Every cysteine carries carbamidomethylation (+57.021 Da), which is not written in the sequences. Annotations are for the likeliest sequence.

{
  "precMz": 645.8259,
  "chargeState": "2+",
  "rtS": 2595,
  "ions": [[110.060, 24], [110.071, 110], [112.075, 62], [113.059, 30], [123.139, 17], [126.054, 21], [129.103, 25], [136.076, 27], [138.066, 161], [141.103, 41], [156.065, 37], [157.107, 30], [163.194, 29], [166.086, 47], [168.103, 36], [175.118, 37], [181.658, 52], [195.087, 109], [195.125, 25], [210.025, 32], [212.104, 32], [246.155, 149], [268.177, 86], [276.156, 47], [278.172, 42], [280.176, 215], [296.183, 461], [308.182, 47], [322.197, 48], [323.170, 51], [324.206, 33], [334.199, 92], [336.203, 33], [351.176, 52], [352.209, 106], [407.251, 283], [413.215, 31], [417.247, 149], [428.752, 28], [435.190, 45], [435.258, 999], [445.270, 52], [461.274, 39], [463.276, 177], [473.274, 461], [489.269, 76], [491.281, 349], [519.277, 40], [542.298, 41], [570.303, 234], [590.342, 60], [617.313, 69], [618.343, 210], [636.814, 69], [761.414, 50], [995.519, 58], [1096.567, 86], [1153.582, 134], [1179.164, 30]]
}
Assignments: y1 +R = 175.118, y2 +A = 246.155, y7 = 761.414, y9 +AY = 995.519, y10 +T = 1096.567, y11 +G = 1153.582, b2 +HG = 195.087, y1-H2O = 157.107, parent-H2O++ = 636.814, immonium H = 110.071, immonium Y = 136.076
Assignment: HGTAYTVTVDAR (confidence 0.90)
Mods: none
Mass error: +0.6 ppm
Bond coverage: 6 of 11
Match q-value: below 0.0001
Species: Mycobacterium tuberculosis
Residues the ladder does not order: A4-Y5, T6-D10

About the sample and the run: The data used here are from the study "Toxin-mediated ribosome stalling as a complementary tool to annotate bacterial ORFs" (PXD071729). The sample under study is from Mycobacterium tuberculosis H37Rv. The digestion used trypsin. Tandem mass spectra were obtained on Orbitrap Eclipse.